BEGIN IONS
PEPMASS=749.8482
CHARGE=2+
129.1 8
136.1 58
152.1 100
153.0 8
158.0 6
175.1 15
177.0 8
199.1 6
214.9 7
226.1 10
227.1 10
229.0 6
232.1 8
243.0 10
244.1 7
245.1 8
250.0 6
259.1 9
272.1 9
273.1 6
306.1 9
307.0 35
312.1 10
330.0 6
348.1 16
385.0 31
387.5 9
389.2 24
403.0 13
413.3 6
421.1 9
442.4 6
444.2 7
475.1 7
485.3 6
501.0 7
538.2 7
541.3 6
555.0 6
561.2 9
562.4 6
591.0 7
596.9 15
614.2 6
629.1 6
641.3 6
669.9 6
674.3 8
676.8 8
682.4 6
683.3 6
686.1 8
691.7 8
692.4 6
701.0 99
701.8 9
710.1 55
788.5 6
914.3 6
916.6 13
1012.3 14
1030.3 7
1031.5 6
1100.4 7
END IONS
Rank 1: GSRS(ph)DELLGDLTR - 80%; GS(ph)RSDELLGDLTR - 15%
Protein: Pleckstrin homology-like domain family B member 2 (Phldb2, Q8K1N2); Location: 533-545; Species: Mus musculus; Observed mass: 1497.682 Da
Peaks accounted for (best match):
y1-NH3: 158.0
y1: 175.1
y2-NH3: 259.1
y3: 389.2
b5-H3PO4: 485.3
y5: 561.2
b6-H3PO4: 614.2
y6: 674.3
precursor-H3PO4++: 701.0
y8: 916.6
b10-H3PO4: 1012.3

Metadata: Material from Mus musculus was analysed. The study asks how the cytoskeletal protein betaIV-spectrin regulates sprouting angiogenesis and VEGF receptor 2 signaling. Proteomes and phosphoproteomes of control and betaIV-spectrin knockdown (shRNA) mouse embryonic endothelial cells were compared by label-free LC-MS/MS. Sample details: material: endothelial cells; extract: phosphopeptide enrichment, TiO2. MS/MS acquired on Orbitrap Fusion Lumos. Fragment tolerance: 0.5 m/z.